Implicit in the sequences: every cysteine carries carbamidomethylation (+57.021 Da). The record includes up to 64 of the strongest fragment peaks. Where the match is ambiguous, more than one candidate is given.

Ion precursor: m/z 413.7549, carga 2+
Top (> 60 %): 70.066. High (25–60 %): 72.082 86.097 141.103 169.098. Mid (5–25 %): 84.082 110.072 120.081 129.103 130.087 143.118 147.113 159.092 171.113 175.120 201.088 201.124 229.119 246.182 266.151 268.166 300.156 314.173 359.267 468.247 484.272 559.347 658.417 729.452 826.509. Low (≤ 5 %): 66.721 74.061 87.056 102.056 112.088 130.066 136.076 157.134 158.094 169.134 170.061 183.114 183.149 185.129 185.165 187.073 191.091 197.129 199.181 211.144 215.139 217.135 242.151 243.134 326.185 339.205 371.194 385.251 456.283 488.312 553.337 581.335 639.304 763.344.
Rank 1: PAVAELVK
Estimated confidence: high, 99%
Mods: none
Monoisotopic mass: 825.4960 Da
Cleavages seen: 7 of 7
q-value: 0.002
Protein match: Chaperone protein DnaK (dnaK1, A0ABY3Z805)
Species: Streptomyces rimosus
Explained peaks: y1+ (147.113), y2+ (246.182), y3+ (359.267), y4+ (488.312), y5+ (559.347), y6+ (658.417), y7+ (729.452), b2+ (169.098), b3+ (268.166), b4+ (339.205), b5+ (468.247), b6+ (581.335), y1-H2O+ (129.103), y1-NH3+ (130.087), a2+ (141.103), a6+ (553.337), precursor+ (826.509), internal-AV-CO (143.118), internal-AV (171.113), internal-AE (201.088), internal-EL-CO (215.139), internal-AVA (242.151), internal-EL (243.134), internal-VAE (300.156), internal-AEL (314.173), internal-AVAE (371.194), Imm-P (70.066), Imm-V (72.082), Imm-K-NH3 (84.082), Imm-L/I (86.097), Imm-E (102.056)

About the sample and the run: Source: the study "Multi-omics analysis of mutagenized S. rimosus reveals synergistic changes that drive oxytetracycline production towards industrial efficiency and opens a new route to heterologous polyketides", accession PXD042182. The sample derives from Streptomyces rimosus subsp. rimosus. Conditions of this sample: material: cells. Protein digestion was performed with trypsin. MS instrument: Q Exactive HF. Charge deconvolution was applied to those fragments whose charge was readable.